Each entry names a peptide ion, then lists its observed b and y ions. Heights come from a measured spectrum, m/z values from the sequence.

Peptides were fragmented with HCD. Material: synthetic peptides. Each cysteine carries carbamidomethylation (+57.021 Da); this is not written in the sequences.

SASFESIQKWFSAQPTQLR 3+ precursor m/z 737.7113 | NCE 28
mz = 159.076; y = 13; ion = b2
mz = 175.119; y = 4; ion = y1
mz = 246.108; y = 7; ion = b3
mz = 288.203; y = 3; ion = y2
mz = 307.685; y = 11; ion = y5^2+
mz = 393.177; y = 2; ion = b4
mz = 416.262; y = 1; ion = y3
mz = 489.748; y = 1; ion = b9^2+
mz = 517.309; y = 4; ion = y4
mz = 522.219; y = 4; ion = b5
mz = 582.788; y = 2; ion = b10^2+
mz = 609.251; y = 2; ion = b6
mz = 614.362; y = 100; ion = y5
mz = 617.322; y = 1; ion = y10^2+
mz = 656.322; y = 3; ion = b11^2+
mz = 681.370; y = 7; ion = y11^2+
mz = 699.838; y = 3; ion = b12^2+
mz = 722.336; y = 2; ion = b7
mz = 735.357; y = 1; ion = b13^2+
mz = 742.421; y = 18; ion = y6
mz = 745.399; y = 6; ion = y12^2+
mz = 801.941; y = 4; ion = y13^2+
mz = 813.458; y = 15; ion = y7
mz = 845.457; y = 17; ion = y14^2+
mz = 850.394; y = 4; ion = b8
mz = 900.490; y = 32; ion = y8
mz = 909.979; y = 14; ion = y15^2+
mz = 978.489; y = 6; ion = b9
mz = 983.513; y = 7; ion = y16^2+
mz = 1019.007; y = 2; ion = b18^2+
mz = 1027.029; y = 12; ion = y17^2+
mz = 1047.558; y = 13; ion = y9
mz = 1164.568; y = 7; ion = b10
mz = 1233.637; y = 8; ion = y10
mz = 1311.637; y = 5; ion = b11
mz = 1361.732; y = 2; ion = y11
mz = 1398.669; y = 1; ion = b12
mz = 1469.706; y = 2; ion = b13

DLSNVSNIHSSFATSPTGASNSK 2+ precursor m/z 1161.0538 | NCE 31
mz = 147.113; y = 9; ion = y1
mz = 229.118; y = 26; ion = b2
mz = 234.145; y = 36; ion = y2
mz = 316.150; y = 9; ion = b3
mz = 348.188; y = 25; ion = y3
mz = 430.193; y = 27; ion = b4
mz = 435.220; y = 50; ion = y4
mz = 506.257; y = 12; ion = y5
mz = 529.262; y = 52; ion = b5
mz = 563.278; y = 31; ion = y6
mz = 616.294; y = 18; ion = b6
mz = 664.326; y = 11; ion = y7
mz = 739.847; y = 19; ion = y15^2+
mz = 761.379; y = 100; ion = y8
mz = 843.421; y = 41; ion = b8
mz = 848.411; y = 70; ion = y9
mz = 896.927; y = 19; ion = y18^2+
mz = 949.458; y = 29; ion = y10
mz = 980.480; y = 39; ion = b9
mz = 1003.482; y = 13; ion = y20^2+
mz = 1020.496; y = 27; ion = y11
mz = 1044.485; y = 8; ion = b21^2+
mz = 1046.998; y = 8; ion = y21^2+
mz = 1067.512; y = 24; ion = b10
mz = 1103.540; y = 9; ion = y22^2+
mz = 1167.564; y = 19; ion = y12
mz = 1254.596; y = 33; ion = y13
mz = 1301.612; y = 12; ion = b12
mz = 1341.628; y = 50; ion = y14
mz = 1372.649; y = 22; ion = b13
mz = 1478.687; y = 75; ion = y15
mz = 1560.729; y = 10; ion = b15
mz = 1591.771; y = 10; ion = y16
mz = 1758.829; y = 11; ion = b17
mz = 1792.846; y = 21; ion = y18

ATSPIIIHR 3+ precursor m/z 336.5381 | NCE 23
mz = 156.593; y = 1; ion = y2^2+
mz = 173.092; y = 20; ion = b2
mz = 175.119; y = 9; ion = y1
mz = 213.135; y = 2; ion = y3^2+
mz = 269.677; y = 3; ion = y4^2+
mz = 312.178; y = 17; ion = y2
mz = 326.219; y = 10; ion = y5^2+
mz = 374.745; y = 100; ion = y6^2+
mz = 418.261; y = 62; ion = y7^2+
mz = 425.262; y = 43; ion = y3
mz = 468.785; y = 6; ion = y8^2+
mz = 470.261; y = 1; ion = b5
mz = 538.346; y = 66; ion = y4
mz = 651.430; y = 30; ion = y5
mz = 748.483; y = 13; ion = y6

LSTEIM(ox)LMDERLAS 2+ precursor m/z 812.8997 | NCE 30
mz = 106.050; y = 2; ion = y1
mz = 177.087; y = 5; ion = y2
mz = 201.123; y = 23; ion = b2
mz = 290.171; y = 2; ion = y3
mz = 302.171; y = 5; ion = b3
mz = 431.214; y = 61; ion = b4
mz = 446.272; y = 24; ion = y4
mz = 541.254; y = 5; ion = y9^2+
mz = 544.298; y = 12; ion = b5
mz = 575.315; y = 78; ion = y5
mz = 597.797; y = 12; ion = y10^2+
mz = 668.318; y = 15; ion = b11^2+
mz = 690.342; y = 71; ion = y6
mz = 691.333; y = 26; ion = b6
mz = 712.842; y = 3; ion = y12^2+
mz = 724.860; y = 7; ion = b12^2+
mz = 760.378; y = 4; ion = b13^2+
mz = 804.417; y = 9; ion = b7
mz = 821.382; y = 99; ion = y7
mz = 934.466; y = 100; ion = y8
mz = 935.458; y = 29; ion = b8
mz = 1081.502; y = 100; ion = y9
mz = 1194.586; y = 45; ion = y10
mz = 1323.628; y = 14; ion = y11
mz = 1335.628; y = 4; ion = b11
mz = 1424.676; y = 9; ion = y12
mz = 1511.708; y = 6; ion = y13